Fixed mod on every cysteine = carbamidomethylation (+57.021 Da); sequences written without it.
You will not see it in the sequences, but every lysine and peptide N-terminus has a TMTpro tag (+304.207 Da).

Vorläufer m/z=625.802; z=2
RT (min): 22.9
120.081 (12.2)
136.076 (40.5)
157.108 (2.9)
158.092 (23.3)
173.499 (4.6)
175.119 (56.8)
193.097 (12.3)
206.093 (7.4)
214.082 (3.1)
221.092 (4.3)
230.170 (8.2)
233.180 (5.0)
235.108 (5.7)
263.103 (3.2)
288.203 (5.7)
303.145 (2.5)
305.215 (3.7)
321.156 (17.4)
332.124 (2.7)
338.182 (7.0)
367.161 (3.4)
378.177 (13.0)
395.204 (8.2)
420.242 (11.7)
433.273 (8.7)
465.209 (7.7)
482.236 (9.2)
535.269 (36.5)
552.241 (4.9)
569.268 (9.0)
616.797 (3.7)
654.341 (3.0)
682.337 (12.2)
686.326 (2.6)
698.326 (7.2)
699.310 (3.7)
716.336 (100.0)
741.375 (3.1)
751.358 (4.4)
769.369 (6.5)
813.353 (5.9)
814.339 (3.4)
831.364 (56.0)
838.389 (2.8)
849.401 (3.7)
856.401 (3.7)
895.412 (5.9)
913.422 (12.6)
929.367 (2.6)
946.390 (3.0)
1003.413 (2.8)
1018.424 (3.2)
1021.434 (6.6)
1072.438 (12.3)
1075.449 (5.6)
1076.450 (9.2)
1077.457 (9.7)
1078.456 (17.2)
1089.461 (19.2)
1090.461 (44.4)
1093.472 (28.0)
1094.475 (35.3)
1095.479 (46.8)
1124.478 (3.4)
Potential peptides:
1. DDFSSGYR: 99%
PTMs: only the fixed ones | Formula: C48[13C]7H80N12[15N]2O19 | Matched intensity: 63% | Cleavages seen: 7 of 7 | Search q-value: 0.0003 | Taxon: Rattus norvegicus | Measured neutral mass: 1249.589 Da | Residues whose order the peaks leave open: none
Ion assignments:
m/z 175.119: y1
m/z 338.182: y2
m/z 395.204: y3
m/z 482.236: y4
m/z 569.268: y5
m/z 716.336: y6
m/z 831.364: y7
m/z 420.242: b1
m/z 535.269: b2
m/z 682.337: b3
m/z 769.369: b4
m/z 856.401: b5
m/z 913.422: b6
m/z 157.108: y1-H2O
m/z 158.092: y1-NH3
m/z 321.156: y2-NH3
m/z 378.177: y3-NH3
m/z 465.209: y4-NH3
m/z 552.241: y5-NH3
m/z 698.326: y6-H2O
m/z 699.310: y6-NH3
m/z 813.353: y7-H2O
m/z 814.339: y7-NH3
m/z 751.358: b4-H2O
m/z 838.389: b5-H2O
m/z 895.412: b6-H2O
m/z 654.341: a3
m/z 741.375: a4
m/z 616.797: precursor-H2O^2
m/z 193.097: int. GY-CO
m/z 221.092: int. GY
m/z 235.108: int. FS
m/z 263.103: int. DF
m/z 120.081: F immonium
m/z 136.076: Y immonium
m/z 305.215: whole tag

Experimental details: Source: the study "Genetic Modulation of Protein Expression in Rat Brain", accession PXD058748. The sample originates from Rattus norvegicus. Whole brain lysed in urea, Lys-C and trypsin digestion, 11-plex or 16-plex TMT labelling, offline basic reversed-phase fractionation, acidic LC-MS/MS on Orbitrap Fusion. Experimental condition: material: whole brain. Digestion of the proteins employed trypsin. MS2 spectra: HCD, acquired on Orbitrap Fusion.